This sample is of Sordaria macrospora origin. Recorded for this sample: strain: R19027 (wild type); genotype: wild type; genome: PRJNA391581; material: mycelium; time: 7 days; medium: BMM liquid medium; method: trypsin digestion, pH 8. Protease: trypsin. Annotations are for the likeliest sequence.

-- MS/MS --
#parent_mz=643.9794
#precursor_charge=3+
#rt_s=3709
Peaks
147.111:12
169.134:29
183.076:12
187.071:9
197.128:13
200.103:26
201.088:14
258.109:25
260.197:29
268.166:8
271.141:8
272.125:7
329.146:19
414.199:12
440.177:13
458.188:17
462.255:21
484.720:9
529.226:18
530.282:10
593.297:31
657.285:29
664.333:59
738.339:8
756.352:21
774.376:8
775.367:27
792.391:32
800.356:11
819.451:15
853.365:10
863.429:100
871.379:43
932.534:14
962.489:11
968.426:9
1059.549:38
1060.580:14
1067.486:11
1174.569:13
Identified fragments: 147.11 y1 +K, 260.20 y2 +I, 462.26 y4 +SD, 593.30 y5 +M, 664.33 y6 +A, 792.39 y7 +Q, 863.43 y8 +A, 962.49 y9 +V, 1059.55 y10 +P, 530.28 y10²⁺, 1174.57 y11 +D, 258.11 b3 +AGE, 329.15 b4 +A, 458.19 b5 +E, 529.23 b6 +A, 657.29 b7 +Q, 756.35 b8 +V, 871.38 b9 +D, 968.43 b10 +P, 774.38 y7-H2O, 775.37 y7-NH3, 440.18 b5-H2O, 738.34 b8-H2O, 853.37 b9-H2O, 169.13 internal PV-CO, 183.08 internal EA-H2O, 187.07 internal GE, 197.13 internal PV, 200.10 internal AQ, 201.09 internal EA, 268.17 internal PVA, 271.14 internal AQA, 272.13 internal AEA, 414.20 internal AQVD
Peptide: AGEAEAQVDPVAQAMSDIK 99%
PTMs: none | Elemental formula: C80H132N22O31S | Theoretical neutral mass: 1928.9150 Da | Mass error: +0.7 ppm | Explained intensity: 91% | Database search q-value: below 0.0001 | Species: Sordaria macrospora | Order not shown by the fragments: A1-E3, S16-D17